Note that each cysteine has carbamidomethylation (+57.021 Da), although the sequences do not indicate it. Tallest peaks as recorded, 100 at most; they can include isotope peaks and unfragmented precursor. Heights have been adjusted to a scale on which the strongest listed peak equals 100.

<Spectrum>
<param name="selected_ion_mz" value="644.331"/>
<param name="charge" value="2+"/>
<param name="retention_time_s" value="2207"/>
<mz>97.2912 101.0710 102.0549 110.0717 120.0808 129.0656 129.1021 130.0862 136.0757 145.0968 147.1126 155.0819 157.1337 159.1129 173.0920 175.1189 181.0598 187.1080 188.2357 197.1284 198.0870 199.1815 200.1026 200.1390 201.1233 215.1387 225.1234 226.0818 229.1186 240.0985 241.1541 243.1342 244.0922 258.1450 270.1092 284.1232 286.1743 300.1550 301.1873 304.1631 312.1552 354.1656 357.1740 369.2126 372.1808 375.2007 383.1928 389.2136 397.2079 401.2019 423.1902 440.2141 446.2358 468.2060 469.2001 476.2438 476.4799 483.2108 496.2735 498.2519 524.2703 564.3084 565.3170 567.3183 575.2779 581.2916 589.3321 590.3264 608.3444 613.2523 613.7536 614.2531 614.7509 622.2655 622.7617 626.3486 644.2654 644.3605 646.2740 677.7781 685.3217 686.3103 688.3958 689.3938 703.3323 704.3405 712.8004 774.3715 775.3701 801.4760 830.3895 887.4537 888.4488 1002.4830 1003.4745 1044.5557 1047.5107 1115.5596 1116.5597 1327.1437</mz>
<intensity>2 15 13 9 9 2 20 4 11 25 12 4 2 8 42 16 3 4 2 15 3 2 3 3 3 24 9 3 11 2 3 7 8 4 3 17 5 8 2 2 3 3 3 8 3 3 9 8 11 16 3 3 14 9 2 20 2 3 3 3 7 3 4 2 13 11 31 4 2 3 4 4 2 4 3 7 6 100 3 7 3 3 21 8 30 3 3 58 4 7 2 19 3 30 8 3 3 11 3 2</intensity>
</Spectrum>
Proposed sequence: TALDLAQEAAER
How sure: 99%
Modified residues: none
Formula: C53H90N16O21
Explained intensity: 39%
Backbone bonds with an ion: 10 of 11
Measured neutral mass: 1286.647 Da
Stretches of unproven order: T1-A2
Fragment ions: y1 (175.1189); y2 (304.1631); y3 (375.2007); y4 (446.2358); y5 (575.2779); y6 (703.3323); y7 (774.3715); y8 (887.4537); y9 (1002.4830); y10 (1115.5596); b2 (173.0920); b3 (286.1743); b4 (401.2019); y6-H2O (685.3217); y6-NH3 (686.3103); b2-H2O (155.0819); b4-H2O (383.1928); b5-H2O (496.2735); b6-H2O (567.3183); a2 (145.0968); internal ALD (300.1550); Q immonium (101.0710); E immonium (102.0549); y6 isotope (704.3405); y7 isotope (775.3701); y10 isotope (1116.5597)

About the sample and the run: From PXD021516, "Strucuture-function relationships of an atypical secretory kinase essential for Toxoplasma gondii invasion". The sample was taken from Toxoplasma gondii GT1. Proteins were digested with trypsin. The mass spectrometer used for acquisition was Q Exactive Plus.